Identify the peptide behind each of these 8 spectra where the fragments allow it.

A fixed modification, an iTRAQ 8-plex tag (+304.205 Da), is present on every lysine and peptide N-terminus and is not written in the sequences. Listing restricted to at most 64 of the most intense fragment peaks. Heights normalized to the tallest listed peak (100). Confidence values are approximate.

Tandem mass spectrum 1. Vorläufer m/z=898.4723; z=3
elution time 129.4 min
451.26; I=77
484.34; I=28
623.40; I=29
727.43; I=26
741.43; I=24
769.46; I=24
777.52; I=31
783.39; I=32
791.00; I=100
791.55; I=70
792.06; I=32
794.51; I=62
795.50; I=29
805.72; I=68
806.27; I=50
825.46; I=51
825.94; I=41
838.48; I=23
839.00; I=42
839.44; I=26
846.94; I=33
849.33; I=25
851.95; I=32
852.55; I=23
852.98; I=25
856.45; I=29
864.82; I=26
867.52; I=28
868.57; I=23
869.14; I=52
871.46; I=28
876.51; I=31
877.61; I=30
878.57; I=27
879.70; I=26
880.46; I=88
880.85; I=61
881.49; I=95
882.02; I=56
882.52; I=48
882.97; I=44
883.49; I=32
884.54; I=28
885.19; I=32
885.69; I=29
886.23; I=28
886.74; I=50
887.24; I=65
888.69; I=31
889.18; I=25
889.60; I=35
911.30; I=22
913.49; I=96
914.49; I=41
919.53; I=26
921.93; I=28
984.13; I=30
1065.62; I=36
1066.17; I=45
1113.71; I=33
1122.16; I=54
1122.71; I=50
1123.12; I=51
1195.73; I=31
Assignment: VAGPQPAQTGVAQASLGEYLFER
ID confidence: 0.90
Other possibilities: n/a
Elemental formula: C113[13C]7H189N32[15N]O37
Matched intensity: 25%
Order taken from the database: V1-A7, Q8-A14, S15-L16, E22-R23
Explained peaks:
451.26; I=77 y3
484.34; I=28 n/a
623.40; I=29 n/a
727.43; I=26 y5
741.43; I=24 n/a
769.46; I=24 n/a
777.52; I=31 n/a
783.39; I=32 n/a
791.00; I=100 b14(2+)
791.55; I=70 n/a
792.06; I=32 n/a
794.51; I=62 n/a
795.50; I=29 n/a
805.72; I=68 n/a
806.27; I=50 n/a
825.46; I=51 n/a
825.94; I=41 n/a
838.48; I=23 y6-H2O
839.00; I=42 n/a
839.44; I=26 y6-NH3
846.94; I=33 n/a
849.33; I=25 n/a
851.95; I=32 n/a
852.55; I=23 n/a
852.98; I=25 n/a
856.45; I=29 y6
864.82; I=26 n/a
867.52; I=28 n/a
868.57; I=23 n/a
869.14; I=52 n/a
871.46; I=28 n/a
876.51; I=31 n/a
877.61; I=30 n/a
878.57; I=27 n/a
879.70; I=26 n/a
880.46; I=88 n/a
880.85; I=61 n/a
881.49; I=95 n/a
882.02; I=56 n/a
882.52; I=48 n/a
882.97; I=44 n/a
883.49; I=32 n/a
884.54; I=28 n/a
885.19; I=32 y16(2+)
885.69; I=29 n/a
886.23; I=28 n/a
886.74; I=50 n/a
887.24; I=65 n/a
888.69; I=31 n/a
889.18; I=25 n/a
889.60; I=35 n/a
911.30; I=22 n/a
913.49; I=96 y7
914.49; I=41 y7 M+1
919.53; I=26 b17(2+)
921.93; I=28 n/a
984.13; I=30 b18(2+)
1065.62; I=36 b19(2+)
1066.17; I=45 n/a
1113.71; I=33 y9
1122.16; I=54 b20(2+)
1122.71; I=50 n/a
1123.12; I=51 n/a
1195.73; I=31 b21(2+)

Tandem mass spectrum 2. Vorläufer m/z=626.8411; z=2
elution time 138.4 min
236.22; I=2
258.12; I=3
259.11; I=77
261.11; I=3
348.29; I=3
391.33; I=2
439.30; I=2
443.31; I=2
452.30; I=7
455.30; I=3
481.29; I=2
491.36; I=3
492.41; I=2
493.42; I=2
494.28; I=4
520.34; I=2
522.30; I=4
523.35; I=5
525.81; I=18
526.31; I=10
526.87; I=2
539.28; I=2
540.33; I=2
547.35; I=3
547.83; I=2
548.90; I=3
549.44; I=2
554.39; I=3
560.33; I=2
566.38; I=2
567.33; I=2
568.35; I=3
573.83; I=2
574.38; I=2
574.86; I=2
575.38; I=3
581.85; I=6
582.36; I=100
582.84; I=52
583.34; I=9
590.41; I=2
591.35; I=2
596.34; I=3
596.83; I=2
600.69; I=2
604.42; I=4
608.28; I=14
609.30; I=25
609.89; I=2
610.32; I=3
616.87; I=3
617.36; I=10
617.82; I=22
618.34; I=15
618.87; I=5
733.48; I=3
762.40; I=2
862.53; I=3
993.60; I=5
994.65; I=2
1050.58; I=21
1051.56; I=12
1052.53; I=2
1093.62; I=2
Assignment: SVLEEMGLA
ID confidence: 0.90
Other possibilities: n/a
Elemental formula: C47[13C]7H93N12[15N]O18S
Matched intensity: 15%
Protein: AP complex subunit sigma (Ap1s1_predicted, A6J051)
Residues: 149-157
Order taken from the database: S1-V2, L8-A9
Explained peaks:
236.22; I=2 n/a
258.12; I=3 n/a
259.11; I=77 n/a
261.11; I=3 n/a
348.29; I=3 n/a
391.33; I=2 n/a
439.30; I=2 n/a
443.31; I=2 n/a
452.30; I=7 n/a
455.30; I=3 n/a
481.29; I=2 n/a
491.36; I=3 b2
492.41; I=2 n/a
493.42; I=2 n/a
494.28; I=4 n/a
520.34; I=2 y5
522.30; I=4 n/a
523.35; I=5 n/a
525.81; I=18 n/a
526.31; I=10 n/a
526.87; I=2 n/a
539.28; I=2 n/a
540.33; I=2 n/a
547.35; I=3 n/a
547.83; I=2 n/a
548.90; I=3 n/a
549.44; I=2 n/a
554.39; I=3 n/a
560.33; I=2 n/a
566.38; I=2 n/a
567.33; I=2 n/a
568.35; I=3 n/a
573.83; I=2 n/a
574.38; I=2 n/a
574.86; I=2 n/a
575.38; I=3 n/a
581.85; I=6 n/a
582.36; I=100 n/a
582.84; I=52 n/a
583.34; I=9 n/a
590.41; I=2 n/a
591.35; I=2 n/a
596.34; I=3 n/a
596.83; I=2 n/a
600.69; I=2 n/a
604.42; I=4 b3
608.28; I=14 n/a
609.30; I=25 n/a
609.89; I=2 n/a
610.32; I=3 n/a
616.87; I=3 n/a
617.36; I=10 n/a
617.82; I=22 parent-H2O(2+)
618.34; I=15 n/a
618.87; I=5 n/a
733.48; I=3 b4
762.40; I=2 y7
862.53; I=3 b5
993.60; I=5 b6
994.65; I=2 b6 M+1
1050.58; I=21 b7
1051.56; I=12 b7 M+1
1052.53; I=2 n/a
1093.62; I=2 n/a

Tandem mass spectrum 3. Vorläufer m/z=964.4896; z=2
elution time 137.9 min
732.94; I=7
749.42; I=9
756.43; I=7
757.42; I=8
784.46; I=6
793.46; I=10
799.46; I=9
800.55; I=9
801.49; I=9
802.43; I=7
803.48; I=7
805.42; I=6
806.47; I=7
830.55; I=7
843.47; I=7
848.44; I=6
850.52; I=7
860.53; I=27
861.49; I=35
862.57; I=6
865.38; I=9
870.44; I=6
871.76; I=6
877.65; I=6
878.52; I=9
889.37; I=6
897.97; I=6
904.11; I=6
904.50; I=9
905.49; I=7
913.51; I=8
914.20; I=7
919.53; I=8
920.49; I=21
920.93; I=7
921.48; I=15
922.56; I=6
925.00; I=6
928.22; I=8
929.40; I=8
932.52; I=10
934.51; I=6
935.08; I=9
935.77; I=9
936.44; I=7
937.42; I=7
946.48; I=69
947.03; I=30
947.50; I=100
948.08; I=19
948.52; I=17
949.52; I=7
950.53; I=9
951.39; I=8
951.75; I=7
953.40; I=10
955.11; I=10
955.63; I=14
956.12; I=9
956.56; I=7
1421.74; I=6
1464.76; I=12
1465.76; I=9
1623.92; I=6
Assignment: AMTLEEAEAFVGAER
ID confidence: 0.80
Other possibilities: none of these, probability 0.20
Explained peaks:
732.94; I=7 n/a
749.42; I=9 y7
756.43; I=7 n/a
757.42; I=8 n/a
784.46; I=6 n/a
793.46; I=10 n/a
799.46; I=9 n/a
800.55; I=9 n/a
801.49; I=9 n/a
802.43; I=7 n/a
803.48; I=7 n/a
805.42; I=6 n/a
806.47; I=7 n/a
830.55; I=7 n/a
843.47; I=7 n/a
848.44; I=6 n/a
850.52; I=7 b5
860.53; I=27 n/a
861.49; I=35 y8-NH3
862.57; I=6 y8-NH3 M+1
865.38; I=9 n/a
870.44; I=6 n/a
871.76; I=6 n/a
877.65; I=6 n/a
878.52; I=9 y8
889.37; I=6 n/a
897.97; I=6 n/a
904.11; I=6 n/a
904.50; I=9 n/a
905.49; I=7 n/a
913.51; I=8 n/a
914.20; I=7 n/a
919.53; I=8 n/a
920.49; I=21 n/a
920.93; I=7 n/a
921.48; I=15 n/a
922.56; I=6 n/a
925.00; I=6 n/a
928.22; I=8 n/a
929.40; I=8 n/a
932.52; I=10 y9-NH3
934.51; I=6 n/a
935.08; I=9 n/a
935.77; I=9 n/a
936.44; I=7 n/a
937.42; I=7 n/a
946.48; I=69 n/a
947.03; I=30 n/a
947.50; I=100 n/a
948.08; I=19 n/a
948.52; I=17 n/a
949.52; I=7 n/a
950.53; I=9 n/a
951.39; I=8 n/a
951.75; I=7 n/a
953.40; I=10 n/a
955.11; I=10 n/a
955.63; I=14 parent-H2O(2+)
956.12; I=9 n/a
956.56; I=7 n/a
1421.74; I=6 y13
1464.76; I=12 n/a
1465.76; I=9 n/a
1623.92; I=6 n/a

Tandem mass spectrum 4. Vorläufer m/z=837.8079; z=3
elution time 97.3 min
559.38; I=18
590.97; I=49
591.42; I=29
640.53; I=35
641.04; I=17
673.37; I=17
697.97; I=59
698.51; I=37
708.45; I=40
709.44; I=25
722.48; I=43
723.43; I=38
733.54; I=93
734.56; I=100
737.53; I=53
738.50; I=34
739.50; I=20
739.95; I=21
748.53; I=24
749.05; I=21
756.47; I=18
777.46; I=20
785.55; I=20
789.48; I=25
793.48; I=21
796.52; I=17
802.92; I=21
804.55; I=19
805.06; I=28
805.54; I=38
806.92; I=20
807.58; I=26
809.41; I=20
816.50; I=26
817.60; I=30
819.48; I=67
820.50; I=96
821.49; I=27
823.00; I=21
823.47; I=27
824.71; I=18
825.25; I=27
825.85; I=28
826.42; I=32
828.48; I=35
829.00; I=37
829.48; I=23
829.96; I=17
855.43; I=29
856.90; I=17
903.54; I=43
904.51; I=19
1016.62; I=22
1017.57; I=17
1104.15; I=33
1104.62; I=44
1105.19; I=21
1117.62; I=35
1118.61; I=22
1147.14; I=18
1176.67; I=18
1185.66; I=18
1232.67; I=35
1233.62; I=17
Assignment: KTTLQVDTLNTELAAER
ID confidence: 0.99
Other possibilities: n/a
Elemental formula: C94[13C]14H187N29[15N]2O36
Matched intensity: 27%
Protein: Myosin-10 (Myh10, Q9JLT0)
Residues: 1761-1777
Order taken from the database: T2-Q5, T11-A15, E16-R17
Explained peaks:
559.38; I=18 y5 or y10(2+)
590.97; I=49 b5(2+)
591.42; I=29 n/a
640.53; I=35 b6(2+)
641.04; I=17 n/a
673.37; I=17 n/a
697.97; I=59 b7(2+)
698.51; I=37 n/a
708.45; I=40 n/a
709.44; I=25 n/a
722.48; I=43 n/a
723.43; I=38 n/a
733.54; I=93 n/a
734.56; I=100 n/a
737.53; I=53 b1
738.50; I=34 n/a
739.50; I=20 n/a
739.95; I=21 n/a
748.53; I=24 b8(2+)
749.05; I=21 n/a
756.47; I=18 n/a
777.46; I=20 n/a
785.55; I=20 n/a
789.48; I=25 y7
793.48; I=21 n/a
796.52; I=17 n/a
802.92; I=21 n/a
804.55; I=19 n/a
805.06; I=28 b9(2+)
805.54; I=38 n/a
806.92; I=20 n/a
807.58; I=26 n/a
809.41; I=20 n/a
816.50; I=26 n/a
817.60; I=30 n/a
819.48; I=67 n/a
820.50; I=96 n/a
821.49; I=27 n/a
823.00; I=21 n/a
823.47; I=27 n/a
824.71; I=18 n/a
825.25; I=27 n/a
825.85; I=28 n/a
826.42; I=32 n/a
828.48; I=35 n/a
829.00; I=37 n/a
829.48; I=23 n/a
829.96; I=17 n/a
855.43; I=29 n/a
856.90; I=17 n/a
903.54; I=43 y8
904.51; I=19 y8 M+1
1016.62; I=22 y9
1017.57; I=17 y9 M+1
1104.15; I=33 n/a
1104.62; I=44 b15(2+)
1105.19; I=21 n/a
1117.62; I=35 y10
1118.61; I=22 y10 M+1
1147.14; I=18 n/a
1176.67; I=18 n/a
1185.66; I=18 n/a
1232.67; I=35 y11
1233.62; I=17 y11 M+1

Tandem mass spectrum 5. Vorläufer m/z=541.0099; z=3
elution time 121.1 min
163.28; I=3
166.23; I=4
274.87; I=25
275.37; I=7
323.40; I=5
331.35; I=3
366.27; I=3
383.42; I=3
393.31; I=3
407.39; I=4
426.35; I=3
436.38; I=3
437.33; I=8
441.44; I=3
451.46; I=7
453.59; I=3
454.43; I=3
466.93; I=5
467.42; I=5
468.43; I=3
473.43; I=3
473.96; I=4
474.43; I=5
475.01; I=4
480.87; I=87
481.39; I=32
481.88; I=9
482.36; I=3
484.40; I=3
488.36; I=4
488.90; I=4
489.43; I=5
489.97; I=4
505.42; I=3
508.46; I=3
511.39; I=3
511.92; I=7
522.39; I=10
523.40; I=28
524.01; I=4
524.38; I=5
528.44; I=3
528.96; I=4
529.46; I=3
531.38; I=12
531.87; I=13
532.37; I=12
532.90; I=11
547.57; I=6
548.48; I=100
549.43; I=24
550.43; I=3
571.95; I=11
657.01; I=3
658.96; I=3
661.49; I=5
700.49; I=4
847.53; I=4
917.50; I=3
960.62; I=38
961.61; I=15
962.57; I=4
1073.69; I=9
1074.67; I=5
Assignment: DILSNLIPK
ID confidence: 0.98
Other possibilities: n/a
Elemental formula: C60[13C]14H129N17[15N]2O20
Matched intensity: 54%
Order taken from the database: D1-L3, S4-N5
Explained peaks:
163.28; I=3 n/a
166.23; I=4 n/a
274.87; I=25 y2(2+)
275.37; I=7 n/a
323.40; I=5 n/a
331.35; I=3 n/a
366.27; I=3 n/a
383.42; I=3 n/a
393.31; I=3 n/a
407.39; I=4 n/a
426.35; I=3 n/a
436.38; I=3 n/a
437.33; I=8 n/a
441.44; I=3 n/a
451.46; I=7 y1
453.59; I=3 n/a
454.43; I=3 n/a
466.93; I=5 n/a
467.42; I=5 n/a
468.43; I=3 n/a
473.43; I=3 n/a
473.96; I=4 n/a
474.43; I=5 n/a
475.01; I=4 n/a
480.87; I=87 b6(2+)
481.39; I=32 n/a
481.88; I=9 n/a
482.36; I=3 n/a
484.40; I=3 n/a
488.36; I=4 y6(2+)
488.90; I=4 n/a
489.43; I=5 n/a
489.97; I=4 n/a
505.42; I=3 a2
508.46; I=3 n/a
511.39; I=3 n/a
511.92; I=7 n/a
522.39; I=10 n/a
523.40; I=28 n/a
524.01; I=4 n/a
524.38; I=5 n/a
528.44; I=3 n/a
528.96; I=4 n/a
529.46; I=3 n/a
531.38; I=12 y2-NH3
531.87; I=13 n/a
532.37; I=12 n/a
532.90; I=11 n/a
547.57; I=6 n/a
548.48; I=100 y2
549.43; I=24 y2 M+1
550.43; I=3 n/a
571.95; I=11 n/a
657.01; I=3 n/a
658.96; I=3 n/a
661.49; I=5 y3
700.49; I=4 n/a
847.53; I=4 b5
917.50; I=3 n/a
960.62; I=38 b6
961.61; I=15 b6 M+1
962.57; I=4 n/a
1073.69; I=9 b7
1074.67; I=5 b7 M+1

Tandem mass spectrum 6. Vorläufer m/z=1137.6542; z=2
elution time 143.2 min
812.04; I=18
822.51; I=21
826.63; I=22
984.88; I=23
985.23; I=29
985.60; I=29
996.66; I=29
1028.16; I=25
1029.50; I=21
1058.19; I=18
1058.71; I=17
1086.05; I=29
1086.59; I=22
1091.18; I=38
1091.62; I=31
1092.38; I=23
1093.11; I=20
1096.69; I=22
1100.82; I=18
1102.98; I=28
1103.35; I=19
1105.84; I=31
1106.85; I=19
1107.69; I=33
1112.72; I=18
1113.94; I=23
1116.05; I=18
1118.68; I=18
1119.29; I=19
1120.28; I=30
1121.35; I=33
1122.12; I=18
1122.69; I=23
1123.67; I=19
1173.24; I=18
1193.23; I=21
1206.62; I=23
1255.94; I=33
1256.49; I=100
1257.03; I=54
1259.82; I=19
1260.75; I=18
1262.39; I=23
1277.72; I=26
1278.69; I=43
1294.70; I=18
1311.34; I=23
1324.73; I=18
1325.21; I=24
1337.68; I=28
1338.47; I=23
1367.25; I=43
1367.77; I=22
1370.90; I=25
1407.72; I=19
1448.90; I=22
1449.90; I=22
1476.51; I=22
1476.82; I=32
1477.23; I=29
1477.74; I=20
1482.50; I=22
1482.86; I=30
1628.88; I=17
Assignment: SALTVQFVQGIFVEK
ID confidence: 0.50
Other possibilities: none of these, probability 0.50
Explained peaks:
812.04; I=18 n/a
822.51; I=21 n/a
826.63; I=22 y4
984.88; I=23 n/a
985.23; I=29 n/a
985.60; I=29 n/a
996.66; I=29 y6
1028.16; I=25 n/a
1029.50; I=21 n/a
1058.19; I=18 n/a
1058.71; I=17 n/a
1086.05; I=29 n/a
1086.59; I=22 n/a
1091.18; I=38 n/a
1091.62; I=31 n/a
1092.38; I=23 n/a
1093.11; I=20 n/a
1096.69; I=22 n/a
1100.82; I=18 n/a
1102.98; I=28 n/a
1103.35; I=19 n/a
1105.84; I=31 n/a
1106.85; I=19 n/a
1107.69; I=33 n/a
1112.72; I=18 n/a
1113.94; I=23 n/a
1116.05; I=18 n/a
1118.68; I=18 n/a
1119.29; I=19 n/a
1120.28; I=30 n/a
1121.35; I=33 n/a
1122.12; I=18 n/a
1122.69; I=23 n/a
1123.67; I=19 n/a
1173.24; I=18 n/a
1193.23; I=21 n/a
1206.62; I=23 n/a
1255.94; I=33 n/a
1256.49; I=100 n/a
1257.03; I=54 n/a
1259.82; I=19 n/a
1260.75; I=18 n/a
1262.39; I=23 n/a
1277.72; I=26 n/a
1278.69; I=43 b9
1294.70; I=18 n/a
1311.34; I=23 n/a
1324.73; I=18 n/a
1325.21; I=24 n/a
1337.68; I=28 n/a
1338.47; I=23 n/a
1367.25; I=43 n/a
1367.77; I=22 n/a
1370.90; I=25 y9
1407.72; I=19 n/a
1448.90; I=22 b11
1449.90; I=22 b11 M+1
1476.51; I=22 n/a
1476.82; I=32 n/a
1477.23; I=29 n/a
1477.74; I=20 n/a
1482.50; I=22 n/a
1482.86; I=30 n/a
1628.88; I=17 n/a

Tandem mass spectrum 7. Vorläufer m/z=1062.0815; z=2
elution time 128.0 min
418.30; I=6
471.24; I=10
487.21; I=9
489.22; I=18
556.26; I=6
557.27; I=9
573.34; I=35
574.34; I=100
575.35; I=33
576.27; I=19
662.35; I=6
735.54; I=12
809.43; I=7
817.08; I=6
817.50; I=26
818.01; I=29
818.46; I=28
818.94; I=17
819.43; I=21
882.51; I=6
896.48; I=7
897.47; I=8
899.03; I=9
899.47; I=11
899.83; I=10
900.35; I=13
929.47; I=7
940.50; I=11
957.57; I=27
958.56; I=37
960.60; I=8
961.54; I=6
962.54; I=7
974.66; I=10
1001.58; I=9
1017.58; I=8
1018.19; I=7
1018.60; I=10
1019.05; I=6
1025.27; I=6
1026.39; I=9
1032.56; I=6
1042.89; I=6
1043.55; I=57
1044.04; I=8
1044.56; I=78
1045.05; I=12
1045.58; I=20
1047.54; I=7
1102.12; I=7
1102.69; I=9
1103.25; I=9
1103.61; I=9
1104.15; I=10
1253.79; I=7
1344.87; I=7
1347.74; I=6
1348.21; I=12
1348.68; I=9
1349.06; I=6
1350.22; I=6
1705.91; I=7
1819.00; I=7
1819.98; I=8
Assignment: IGQLEEQLEQEAK
ID confidence: 0.50
Other possibilities: none of these, probability 0.50
Explained peaks:
418.30; I=6 b1
471.24; I=10 n/a
487.21; I=9 n/a
489.22; I=18 n/a
556.26; I=6 n/a
557.27; I=9 n/a
573.34; I=35 n/a
574.34; I=100 n/a
575.35; I=33 n/a
576.27; I=19 n/a
662.35; I=6 n/a
735.54; I=12 n/a
809.43; I=7 n/a
817.08; I=6 n/a
817.50; I=26 a5
818.01; I=29 n/a
818.46; I=28 n/a
818.94; I=17 n/a
819.43; I=21 n/a
882.51; I=6 n/a
896.48; I=7 n/a
897.47; I=8 n/a
899.03; I=9 n/a
899.47; I=11 n/a
899.83; I=10 n/a
900.35; I=13 n/a
929.47; I=7 n/a
940.50; I=11 n/a
957.57; I=27 b6-NH3
958.56; I=37 n/a
960.60; I=8 n/a
961.54; I=6 n/a
962.54; I=7 n/a
974.66; I=10 b6
1001.58; I=9 n/a
1017.58; I=8 n/a
1018.19; I=7 n/a
1018.60; I=10 n/a
1019.05; I=6 n/a
1025.27; I=6 n/a
1026.39; I=9 n/a
1032.56; I=6 n/a
1042.89; I=6 n/a
1043.55; I=57 n/a
1044.04; I=8 n/a
1044.56; I=78 n/a
1045.05; I=12 n/a
1045.58; I=20 n/a
1047.54; I=7 n/a
1102.12; I=7 n/a
1102.69; I=9 b7
1103.25; I=9 n/a
1103.61; I=9 n/a
1104.15; I=10 n/a
1253.79; I=7 n/a
1344.87; I=7 b9
1347.74; I=6 n/a
1348.21; I=12 n/a
1348.68; I=9 n/a
1349.06; I=6 n/a
1350.22; I=6 n/a
1705.91; I=7 y12
1819.00; I=7 n/a
1819.98; I=8 n/a

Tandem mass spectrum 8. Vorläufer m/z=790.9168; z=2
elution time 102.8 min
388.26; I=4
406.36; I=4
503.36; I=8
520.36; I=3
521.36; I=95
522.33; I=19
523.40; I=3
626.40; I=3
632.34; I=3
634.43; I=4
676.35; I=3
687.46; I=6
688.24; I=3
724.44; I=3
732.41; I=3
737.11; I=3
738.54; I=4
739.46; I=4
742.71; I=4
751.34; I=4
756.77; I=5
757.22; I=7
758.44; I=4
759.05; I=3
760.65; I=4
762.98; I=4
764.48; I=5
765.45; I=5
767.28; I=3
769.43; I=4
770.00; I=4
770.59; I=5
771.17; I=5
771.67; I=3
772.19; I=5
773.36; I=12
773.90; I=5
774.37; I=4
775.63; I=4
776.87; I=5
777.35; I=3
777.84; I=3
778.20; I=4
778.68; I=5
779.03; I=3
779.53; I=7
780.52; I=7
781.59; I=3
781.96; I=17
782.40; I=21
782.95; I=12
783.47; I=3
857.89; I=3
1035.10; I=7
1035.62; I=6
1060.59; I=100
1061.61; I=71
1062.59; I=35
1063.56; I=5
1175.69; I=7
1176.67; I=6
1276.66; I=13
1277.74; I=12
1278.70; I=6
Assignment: TDPSIMGGMIVR
ID confidence: 0.90
Other possibilities: n/a
Elemental formula: C60[13C]7H117N18[15N]O20S2
Matched intensity: 52%
Order taken from the database: P3-M6, G7-R12
Explained peaks:
388.26; I=4 n/a
406.36; I=4 b1
503.36; I=8 b2-H2O
520.36; I=3 n/a
521.36; I=95 b2
522.33; I=19 b2 M+1
523.40; I=3 n/a
626.40; I=3 n/a
632.34; I=3 y6
634.43; I=4 n/a
676.35; I=3 n/a
687.46; I=6 b4-H2O
688.24; I=3 n/a
724.44; I=3 n/a
732.41; I=3 n/a
737.11; I=3 n/a
738.54; I=4 n/a
739.46; I=4 n/a
742.71; I=4 n/a
751.34; I=4 n/a
756.77; I=5 n/a
757.22; I=7 n/a
758.44; I=4 n/a
759.05; I=3 n/a
760.65; I=4 n/a
762.98; I=4 n/a
764.48; I=5 n/a
765.45; I=5 n/a
767.28; I=3 n/a
769.43; I=4 n/a
770.00; I=4 n/a
770.59; I=5 n/a
771.17; I=5 n/a
771.67; I=3 n/a
772.19; I=5 n/a
773.36; I=12 n/a
773.90; I=5 n/a
774.37; I=4 n/a
775.63; I=4 n/a
776.87; I=5 n/a
777.35; I=3 n/a
777.84; I=3 n/a
778.20; I=4 n/a
778.68; I=5 n/a
779.03; I=3 n/a
779.53; I=7 n/a
780.52; I=7 n/a
781.59; I=3 n/a
781.96; I=17 parent-H2O(2+)
782.40; I=21 n/a
782.95; I=12 n/a
783.47; I=3 n/a
857.89; I=3 n/a
1035.10; I=7 n/a
1035.62; I=6 n/a
1060.59; I=100 y10
1061.61; I=71 y10 M+1
1062.59; I=35 n/a
1063.56; I=5 n/a
1175.69; I=7 y11
1176.67; I=6 n/a
1276.66; I=13 n/a
1277.74; I=12 n/a
1278.70; I=6 n/a

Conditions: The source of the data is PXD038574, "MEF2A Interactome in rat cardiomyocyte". Origin (species): Rattus norvegicus. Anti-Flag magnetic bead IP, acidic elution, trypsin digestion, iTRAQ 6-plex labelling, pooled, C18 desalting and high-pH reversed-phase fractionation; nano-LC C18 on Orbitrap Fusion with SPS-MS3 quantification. Experimental condition: strain: Sprague Dawley; material: primary neonatal cardiomyocytes; treatment: anti-Flag immunoprecipitation; medium: DMEM/F12 with 10% fetal bovine serum; mixed conditions: 3 Flag-MEF2A transfected and 3 non-transfected control IPs. Digestion of the proteins employed trypsin. Fragmentation was carried out by CID, with Orbitrap Fusion as the instrument. Low-resolution MS/MS; allow 0.5 m/z on fragment masses.